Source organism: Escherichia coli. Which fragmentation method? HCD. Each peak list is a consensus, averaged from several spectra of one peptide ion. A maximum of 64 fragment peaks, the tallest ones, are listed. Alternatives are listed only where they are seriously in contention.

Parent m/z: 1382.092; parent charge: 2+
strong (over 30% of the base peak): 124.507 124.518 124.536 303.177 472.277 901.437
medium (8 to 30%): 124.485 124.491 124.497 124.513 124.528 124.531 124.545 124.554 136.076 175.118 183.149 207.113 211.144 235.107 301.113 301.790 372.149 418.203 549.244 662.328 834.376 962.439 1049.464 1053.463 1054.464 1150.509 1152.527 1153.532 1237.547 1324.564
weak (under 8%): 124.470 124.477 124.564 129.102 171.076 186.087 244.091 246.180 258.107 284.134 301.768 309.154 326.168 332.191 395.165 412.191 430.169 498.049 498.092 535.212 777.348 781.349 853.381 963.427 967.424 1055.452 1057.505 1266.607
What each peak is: 175.118 y1, 303.177 y2, 418.203 y3, 549.244 y4, 662.328 y5, 777.348 y6, 834.376 y7, 962.439 y8, 1049.464 y9, 1150.509 y10, 1237.547 y11, 1324.564 y12, 211.144 b2, 1057.505 b12, 183.149 a2, 301.113 internal-QGD, 963.427 y8 isotope
Putative IDs:
* LPPASSSTTSGASNT[Phospho]SSTSQGDIMDQR (tentative, 45%)
* LPPASSSTTSGAS[Phospho]NTSSTSQGDIMDQR (doubtful, 35%)
* LPPASSSTTSGASNTS[Phospho]STSQGDIMDQR (doubtful, 5%)
The doubt is over which residue is modified.
Species: Escherichia coli